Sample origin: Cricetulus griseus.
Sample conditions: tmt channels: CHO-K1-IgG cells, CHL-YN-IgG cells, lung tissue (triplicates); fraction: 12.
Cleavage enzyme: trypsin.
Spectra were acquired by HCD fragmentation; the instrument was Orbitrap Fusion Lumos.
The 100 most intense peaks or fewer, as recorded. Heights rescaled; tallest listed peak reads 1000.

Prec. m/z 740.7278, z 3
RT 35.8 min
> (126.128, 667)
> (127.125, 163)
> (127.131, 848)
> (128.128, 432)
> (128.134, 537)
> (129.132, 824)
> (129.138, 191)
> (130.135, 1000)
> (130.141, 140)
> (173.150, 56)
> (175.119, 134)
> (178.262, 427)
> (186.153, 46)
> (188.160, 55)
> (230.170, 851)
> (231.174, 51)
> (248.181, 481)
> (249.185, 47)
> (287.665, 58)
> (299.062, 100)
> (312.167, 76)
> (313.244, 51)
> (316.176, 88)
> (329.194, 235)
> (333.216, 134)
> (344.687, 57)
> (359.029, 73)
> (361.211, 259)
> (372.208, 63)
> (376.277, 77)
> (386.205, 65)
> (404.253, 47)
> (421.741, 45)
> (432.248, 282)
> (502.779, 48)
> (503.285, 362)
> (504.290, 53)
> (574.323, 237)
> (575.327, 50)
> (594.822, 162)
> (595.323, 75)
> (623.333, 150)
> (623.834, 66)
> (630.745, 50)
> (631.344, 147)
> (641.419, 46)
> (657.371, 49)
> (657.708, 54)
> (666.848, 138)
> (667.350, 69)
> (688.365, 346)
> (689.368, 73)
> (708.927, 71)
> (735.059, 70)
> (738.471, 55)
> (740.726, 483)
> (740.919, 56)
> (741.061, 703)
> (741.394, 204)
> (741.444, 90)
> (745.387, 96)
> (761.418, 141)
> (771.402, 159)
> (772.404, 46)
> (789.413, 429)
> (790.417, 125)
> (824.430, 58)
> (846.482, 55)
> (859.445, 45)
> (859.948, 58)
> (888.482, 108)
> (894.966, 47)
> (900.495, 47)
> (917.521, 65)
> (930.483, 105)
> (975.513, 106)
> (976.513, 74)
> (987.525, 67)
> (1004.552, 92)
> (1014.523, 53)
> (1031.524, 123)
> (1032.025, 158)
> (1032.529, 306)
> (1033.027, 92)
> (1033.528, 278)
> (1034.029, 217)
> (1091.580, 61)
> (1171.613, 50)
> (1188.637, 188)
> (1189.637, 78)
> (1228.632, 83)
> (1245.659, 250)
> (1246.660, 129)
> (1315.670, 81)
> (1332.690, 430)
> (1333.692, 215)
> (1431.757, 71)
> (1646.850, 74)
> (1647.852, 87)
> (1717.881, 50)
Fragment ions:
175.119 → y1
329.194 → y3
846.482 → y5
917.521 → y6
1004.552 → y7
502.779 → y7^2+
1091.580 → y8
1188.637 → y9
594.822 → y9^2+
1245.659 → y10
623.333 → y10^2+
1332.690 → y11
666.848 → y11^2+
1431.757 → y12
1646.850 → y15
1717.881 → y16
859.445 → y16^2+
894.966 → y17^2+
930.483 → y18^2+
361.211 → b1
432.248 → b2
503.285 → b3
574.323 → b4
631.344 → b5
688.365 → b6
789.413 → b7
888.482 → b8
975.513 → b9
1032.529 → b10
312.167 → y3-17
900.495 → y6-17
987.525 → y7-17
1171.613 → y9-17
1228.632 → y10-17
1315.670 → y11-17
771.402 → b7-18
1014.523 → b10-18
333.216 → a1
404.253 → a2
761.418 → a7
740.726 → prec^3+
230.170 → intact tag
126.128 → tag reporter
127.125 → tag reporter
127.131 → tag reporter
128.128 → tag reporter
128.134 → tag reporter
129.132 → tag reporter
129.138 → tag reporter
130.135 → tag reporter
130.141 → tag reporter
231.174 → intact tag M+1
504.290 → b3 M+1
575.327 → b4 M+1
595.323 → y9^2+ M+1
623.834 → y10^2+ M+1
667.350 → y11^2+ M+1
689.368 → b6 M+1
741.061 → prec^3+ M+1
741.394 → prec^3+ M+2
772.404 → b7-18 M+1
790.417 → b7 M+1
859.948 → y16^2+ M+1
976.513 → b9 M+1
1033.528 → b10 M+1
1189.637 → y9 M+1
1246.660 → y10 M+1
1333.692 → y11 M+1
1647.852 → y15 M+1
Suggested sequence: [TMT6plex]-MAAAGGTVSGPSSAC[Carbamidomethyl]K[TMT6plex]PGR
Probability: 99%
Mods: a TMT 6/10/11-plex tag on the N-terminus, carbamidomethylation on C15 and a TMT 6/10/11-plex tag on K16 | Matched intensity: 82% | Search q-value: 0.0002 | Stretches of unproven order: C15-K16, P17-G18